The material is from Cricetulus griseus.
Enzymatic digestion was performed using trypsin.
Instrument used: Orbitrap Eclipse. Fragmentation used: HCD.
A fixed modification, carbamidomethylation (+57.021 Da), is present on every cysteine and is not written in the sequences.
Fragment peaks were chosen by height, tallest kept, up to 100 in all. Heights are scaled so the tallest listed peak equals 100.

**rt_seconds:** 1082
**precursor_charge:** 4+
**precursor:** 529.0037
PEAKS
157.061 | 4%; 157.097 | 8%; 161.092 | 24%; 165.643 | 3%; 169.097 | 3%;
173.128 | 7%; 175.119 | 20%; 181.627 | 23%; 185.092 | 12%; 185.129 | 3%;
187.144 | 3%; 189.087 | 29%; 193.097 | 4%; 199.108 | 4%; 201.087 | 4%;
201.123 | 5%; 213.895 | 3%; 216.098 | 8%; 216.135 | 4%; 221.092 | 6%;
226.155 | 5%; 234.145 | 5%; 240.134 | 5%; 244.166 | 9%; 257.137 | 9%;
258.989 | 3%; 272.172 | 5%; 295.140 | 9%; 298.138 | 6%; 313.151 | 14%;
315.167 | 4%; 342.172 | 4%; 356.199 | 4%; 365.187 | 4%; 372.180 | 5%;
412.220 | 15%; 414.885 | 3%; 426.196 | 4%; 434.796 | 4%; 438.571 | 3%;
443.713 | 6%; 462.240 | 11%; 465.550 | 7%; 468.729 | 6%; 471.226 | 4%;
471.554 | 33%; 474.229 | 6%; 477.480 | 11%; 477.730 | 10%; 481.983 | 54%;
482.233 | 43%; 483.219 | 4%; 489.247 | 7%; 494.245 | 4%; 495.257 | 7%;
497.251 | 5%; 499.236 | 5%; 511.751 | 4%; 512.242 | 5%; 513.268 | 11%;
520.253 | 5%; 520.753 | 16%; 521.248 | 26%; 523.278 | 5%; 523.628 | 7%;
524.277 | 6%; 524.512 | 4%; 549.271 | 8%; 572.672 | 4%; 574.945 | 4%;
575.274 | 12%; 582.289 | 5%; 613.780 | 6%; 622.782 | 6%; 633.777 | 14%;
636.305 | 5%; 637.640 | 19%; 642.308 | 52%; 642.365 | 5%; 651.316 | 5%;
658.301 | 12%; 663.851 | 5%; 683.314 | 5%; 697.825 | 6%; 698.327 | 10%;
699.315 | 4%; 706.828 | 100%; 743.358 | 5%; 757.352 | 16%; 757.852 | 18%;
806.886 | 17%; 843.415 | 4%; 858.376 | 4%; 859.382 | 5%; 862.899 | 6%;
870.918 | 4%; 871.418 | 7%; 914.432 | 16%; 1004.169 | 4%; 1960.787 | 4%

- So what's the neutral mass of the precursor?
  2111.986 Da; that is (m/z − 1.00728) times 4.

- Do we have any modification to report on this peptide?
  Modifications to report: none.

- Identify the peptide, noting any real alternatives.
  STPSQVTPAEEKDGHSPMSK (almost certain)

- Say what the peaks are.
  161.092 → a2
189.087 → b2
216.135 → y2-H2O
234.145 → y2
295.140 → int. PSQ-H2O
298.138 → int. PAE
313.151 → int. PSQ
315.167 → int. SQV
365.187 → y3
372.180 → y7²⁺
412.220 → int. PSQV
462.240 → y4
471.554 → y13³⁺
481.983 → y18⁴⁺
482.233 → y18⁴⁺ isotope
483.219 → b5-H2O
513.268 → int. PSQVT
549.271 → y5
582.289 → b6-H2O
613.780 → y11-H2O²⁺
622.782 → y11²⁺
642.308 → y18³⁺
658.301 → y12²⁺
697.825 → y13-H2O²⁺
698.327 → y13-H2O²⁺ isotope
706.828 → y13²⁺
743.358 → y7
757.352 → y14²⁺
757.852 → y14²⁺ isotope
806.886 → y15²⁺
858.376 → y8
870.918 → y16²⁺
871.418 → y16²⁺ isotope
914.432 → y17²⁺